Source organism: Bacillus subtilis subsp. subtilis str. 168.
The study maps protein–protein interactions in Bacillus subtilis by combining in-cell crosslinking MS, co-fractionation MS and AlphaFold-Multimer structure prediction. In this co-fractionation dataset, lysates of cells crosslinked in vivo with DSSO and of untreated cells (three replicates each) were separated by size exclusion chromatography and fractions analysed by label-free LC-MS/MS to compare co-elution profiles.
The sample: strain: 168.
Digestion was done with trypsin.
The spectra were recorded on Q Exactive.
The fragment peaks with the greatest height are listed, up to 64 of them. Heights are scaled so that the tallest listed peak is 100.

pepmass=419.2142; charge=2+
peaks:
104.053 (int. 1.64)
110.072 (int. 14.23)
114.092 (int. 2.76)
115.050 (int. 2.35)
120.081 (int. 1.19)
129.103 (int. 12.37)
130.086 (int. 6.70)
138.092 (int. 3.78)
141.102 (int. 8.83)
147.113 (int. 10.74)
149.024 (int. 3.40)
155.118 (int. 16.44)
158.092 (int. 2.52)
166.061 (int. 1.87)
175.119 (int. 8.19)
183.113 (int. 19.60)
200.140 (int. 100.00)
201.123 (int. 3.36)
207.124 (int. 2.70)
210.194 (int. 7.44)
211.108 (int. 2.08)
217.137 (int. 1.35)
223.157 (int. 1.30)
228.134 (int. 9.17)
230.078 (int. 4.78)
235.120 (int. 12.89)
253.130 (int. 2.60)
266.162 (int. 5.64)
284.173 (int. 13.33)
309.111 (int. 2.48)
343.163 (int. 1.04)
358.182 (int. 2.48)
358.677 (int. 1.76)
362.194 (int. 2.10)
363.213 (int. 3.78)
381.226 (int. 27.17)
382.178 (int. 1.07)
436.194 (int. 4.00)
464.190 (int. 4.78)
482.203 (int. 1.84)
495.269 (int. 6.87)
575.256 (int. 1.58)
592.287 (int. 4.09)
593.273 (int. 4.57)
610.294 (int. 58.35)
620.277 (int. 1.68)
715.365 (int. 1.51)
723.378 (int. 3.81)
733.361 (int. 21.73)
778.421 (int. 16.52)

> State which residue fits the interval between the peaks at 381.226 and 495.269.
Between the peaks lies a gap of 114.043, matching asparagine (N), for which the residue mass is 114.043.

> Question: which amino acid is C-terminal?
Lysine [K].

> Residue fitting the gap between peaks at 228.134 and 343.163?
Gap 115.029: aspartate (D), residue mass 115.027.

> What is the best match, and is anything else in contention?
NIDNPHK - 0.99

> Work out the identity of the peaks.
y(1) +K = 147.113; y(2) +H = 284.173; y(3) +P = 381.226; y(4) +N = 495.269; y(5) +D = 610.294; y(6) +I = 723.378; y(6)++ = 362.194; b(2) +NI = 228.134; b(3) +D = 343.163; y(1)-H2O = 129.103; y(1)-NH3 = 130.086; y(2)-H2O = 266.162; y(3)-H2O = 363.213; y(5)-H2O = 592.287; y(5)-NH3 = 593.273; b(2)-NH3 = 211.108; a(2) = 200.140; internal-PH-CO = 207.124; internal-DN = 230.078; internal-PH = 235.120; internal-DNPH = 464.190; H immonium = 110.072

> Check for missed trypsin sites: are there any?
No.

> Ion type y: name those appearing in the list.
y1, y2, y3, y4, y5 and y6.

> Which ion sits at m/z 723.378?
Assignment for m/z 723.378: y(6), i.e. the last 6 residues (IDNPHK), charge 1+.

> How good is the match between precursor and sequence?
Taking 419.2143 as the calculated m/z, the error equals -0.3 ppm.